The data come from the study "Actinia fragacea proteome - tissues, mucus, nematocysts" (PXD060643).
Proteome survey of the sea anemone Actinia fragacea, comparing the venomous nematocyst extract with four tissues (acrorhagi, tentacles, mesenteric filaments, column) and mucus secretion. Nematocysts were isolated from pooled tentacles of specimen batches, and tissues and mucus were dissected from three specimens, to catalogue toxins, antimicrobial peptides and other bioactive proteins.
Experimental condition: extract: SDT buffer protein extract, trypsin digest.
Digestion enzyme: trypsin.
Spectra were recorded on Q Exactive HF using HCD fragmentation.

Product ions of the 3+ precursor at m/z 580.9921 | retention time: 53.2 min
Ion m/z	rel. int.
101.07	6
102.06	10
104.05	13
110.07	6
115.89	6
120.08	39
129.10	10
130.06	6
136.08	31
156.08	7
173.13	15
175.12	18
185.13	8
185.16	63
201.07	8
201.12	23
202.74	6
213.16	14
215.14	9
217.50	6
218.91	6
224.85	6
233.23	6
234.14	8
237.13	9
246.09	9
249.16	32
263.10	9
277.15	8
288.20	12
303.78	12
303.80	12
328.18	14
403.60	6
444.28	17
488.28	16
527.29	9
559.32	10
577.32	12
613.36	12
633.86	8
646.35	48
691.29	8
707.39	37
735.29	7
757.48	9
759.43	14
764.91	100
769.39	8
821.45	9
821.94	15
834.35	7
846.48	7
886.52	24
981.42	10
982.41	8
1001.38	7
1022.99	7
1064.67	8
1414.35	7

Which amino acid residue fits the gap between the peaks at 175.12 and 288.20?
The peaks are 113.08 apart, matching leucine or isoleucine (L/I) with residue mass 113.08.

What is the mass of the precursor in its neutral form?
Taking the proton mass 1.00728 off the m/z and then multiplying by 3 gives 1739.954 Da.

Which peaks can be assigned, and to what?
- y1, 175.12
- y2, 288.20
- y5, 613.36
- y10^2, 577.32
- y11^2, 633.86
- y12^2, 707.39
- y13^2, 764.91
- y14^2, 821.45
- b2, 213.16
- b3, 328.18
- a2, 185.16
- E immonium, 102.06
- F immonium, 120.08

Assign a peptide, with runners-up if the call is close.
1. VIDFLTPGREPEVIR, 99%